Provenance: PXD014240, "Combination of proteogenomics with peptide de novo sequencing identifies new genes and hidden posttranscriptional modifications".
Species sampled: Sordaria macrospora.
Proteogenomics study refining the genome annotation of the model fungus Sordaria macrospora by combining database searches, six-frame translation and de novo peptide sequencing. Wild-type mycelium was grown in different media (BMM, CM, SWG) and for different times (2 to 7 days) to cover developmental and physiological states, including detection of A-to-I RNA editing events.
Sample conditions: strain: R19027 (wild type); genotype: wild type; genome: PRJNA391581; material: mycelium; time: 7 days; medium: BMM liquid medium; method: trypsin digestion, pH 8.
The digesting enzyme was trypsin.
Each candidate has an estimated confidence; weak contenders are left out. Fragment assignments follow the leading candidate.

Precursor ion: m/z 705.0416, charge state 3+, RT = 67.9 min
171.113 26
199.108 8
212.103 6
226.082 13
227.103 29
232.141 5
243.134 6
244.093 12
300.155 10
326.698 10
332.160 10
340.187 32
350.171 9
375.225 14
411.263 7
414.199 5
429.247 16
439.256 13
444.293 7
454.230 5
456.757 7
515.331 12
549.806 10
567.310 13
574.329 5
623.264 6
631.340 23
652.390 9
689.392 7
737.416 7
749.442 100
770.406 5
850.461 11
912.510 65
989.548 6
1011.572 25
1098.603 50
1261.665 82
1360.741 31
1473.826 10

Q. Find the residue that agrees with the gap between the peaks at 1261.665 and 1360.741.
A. The difference is 99.076, which corresponds to valine (V), residue mass 99.068.

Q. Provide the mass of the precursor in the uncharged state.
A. 2112.103 Da, i.e. (m/z − 1.00728) × 3.

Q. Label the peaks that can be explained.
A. [(232.141, "y2"), (444.293, "y4"), (515.331, "y5"), (652.390, "y6"), (326.698, "y6++"), (749.442, "y7"), (375.225, "y7++"), (912.510, "y8"), (456.757, "y8++"), (1011.572, "y9"), (1098.603, "y10"), (549.806, "y10++"), (1261.665, "y11"), (631.340, "y11++"), (1360.741, "y12"), (1473.826, "y13"), (737.416, "y13++"), (850.461, "y15++"), (171.113, "b2"), (300.155, "b3"), (414.199, "b4"), (623.264, "b6-NH3"), (199.108, "int(PE-CO)"), (212.103, "int(NP)"), (226.082, "int(EN-H2O)"), (227.103, "int(PE)"), (243.134, "int(LE)"), (244.093, "int(EN)"), (332.160, "int(VYS-H2O)"), (340.187, "int(PEL)"), (350.171, "int(VYS)"), (439.256, "int(PELV)"), (454.230, "int(LENP)")]

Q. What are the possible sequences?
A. GLENPELVYSVYPHALVGR - 0.99